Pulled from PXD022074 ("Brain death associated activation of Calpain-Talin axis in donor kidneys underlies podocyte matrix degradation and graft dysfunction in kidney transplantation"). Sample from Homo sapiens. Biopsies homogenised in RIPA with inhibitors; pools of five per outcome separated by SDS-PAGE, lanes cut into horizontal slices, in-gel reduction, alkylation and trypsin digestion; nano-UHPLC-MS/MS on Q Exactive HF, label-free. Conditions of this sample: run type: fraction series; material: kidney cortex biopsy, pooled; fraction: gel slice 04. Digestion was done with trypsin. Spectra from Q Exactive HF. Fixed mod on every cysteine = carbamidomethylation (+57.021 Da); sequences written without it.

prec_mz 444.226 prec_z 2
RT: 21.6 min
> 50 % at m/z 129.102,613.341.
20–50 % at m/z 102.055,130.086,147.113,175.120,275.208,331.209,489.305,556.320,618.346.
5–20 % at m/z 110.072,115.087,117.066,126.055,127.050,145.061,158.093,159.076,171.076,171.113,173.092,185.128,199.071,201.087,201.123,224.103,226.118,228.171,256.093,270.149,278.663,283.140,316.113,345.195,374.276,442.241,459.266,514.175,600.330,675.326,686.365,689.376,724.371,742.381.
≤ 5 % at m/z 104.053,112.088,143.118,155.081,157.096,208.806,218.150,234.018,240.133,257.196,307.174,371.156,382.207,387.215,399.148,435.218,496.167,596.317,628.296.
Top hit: [Gln->pyro-Glu]-QSAEDVKK (99%)
Modified residues: cyclisation to pyroglutamate on the N-terminus | Theoretical neutral mass: 886.4396 Da | Bond coverage: 6 of 7 | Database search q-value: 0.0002 | From protein: Laminin subunit beta-1 (LAMB1, P07942) | Protein's organism: Homo sapiens | Observed mass: 886.437 Da
Identified fragments: Imm-E at 102.055, y1-H2O at 129.102, y1-NH3 at 130.086, y1 at 147.113, a2 at 171.076, b2 at 199.071, y2-H2O at 257.196, y2 at 275.208, internal-AED at 316.113, y6++ at 345.195, a4 at 371.156, y3 at 374.276, b4 at 399.148, precursor-H2O++ at 435.218, y4 at 489.305, b5-H2O at 496.167, b5 at 514.175, y5-H2O at 600.330, y5 at 618.346, y6 at 689.376